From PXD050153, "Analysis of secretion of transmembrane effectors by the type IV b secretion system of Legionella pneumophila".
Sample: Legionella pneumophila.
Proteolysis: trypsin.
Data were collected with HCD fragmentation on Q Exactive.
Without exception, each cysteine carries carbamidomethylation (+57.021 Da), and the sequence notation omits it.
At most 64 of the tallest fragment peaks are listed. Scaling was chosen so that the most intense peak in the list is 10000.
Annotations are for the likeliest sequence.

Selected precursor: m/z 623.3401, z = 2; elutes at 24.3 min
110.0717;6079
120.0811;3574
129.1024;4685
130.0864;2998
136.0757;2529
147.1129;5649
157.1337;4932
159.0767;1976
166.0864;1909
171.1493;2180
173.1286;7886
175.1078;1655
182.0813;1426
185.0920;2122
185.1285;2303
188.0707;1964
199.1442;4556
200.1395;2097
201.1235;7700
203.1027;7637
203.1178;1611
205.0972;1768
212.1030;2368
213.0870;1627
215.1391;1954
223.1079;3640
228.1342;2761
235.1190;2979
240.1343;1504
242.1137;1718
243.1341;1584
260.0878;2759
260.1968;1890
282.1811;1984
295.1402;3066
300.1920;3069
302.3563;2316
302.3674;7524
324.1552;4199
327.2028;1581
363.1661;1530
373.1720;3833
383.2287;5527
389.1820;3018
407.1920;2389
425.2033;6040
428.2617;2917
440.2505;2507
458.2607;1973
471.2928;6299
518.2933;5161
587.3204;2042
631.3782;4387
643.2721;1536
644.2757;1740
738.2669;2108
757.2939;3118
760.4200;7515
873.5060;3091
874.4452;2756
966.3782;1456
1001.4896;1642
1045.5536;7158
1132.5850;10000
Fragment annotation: {"129.10": "y1-H2O", "130.09": "y1-NH3", "147.11": "y1", "173.13": "a2", "201.12": "b2", "240.13": "b3-H2O", "260.09": "internal SGD", "373.17": "b4", "518.29": "y5", "631.38": "y6", "760.42": "y7", "873.51": "y8", "1045.55": "y10", "1132.59": "y11"}
Proposed peptides: {"ISGDIELGQSVK": "99%"}
Calculated mass: 1244.6612 Da; Bond coverage: 7 of 11; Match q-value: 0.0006; Protein: Ubiquinone biosynthesis accessory factor UbiJ (ubiJ, A0AAN5PFX0); Location: 100-111; Protein's organism: Legionella pneumophila; Precursor neutral mass: 1244.666 Da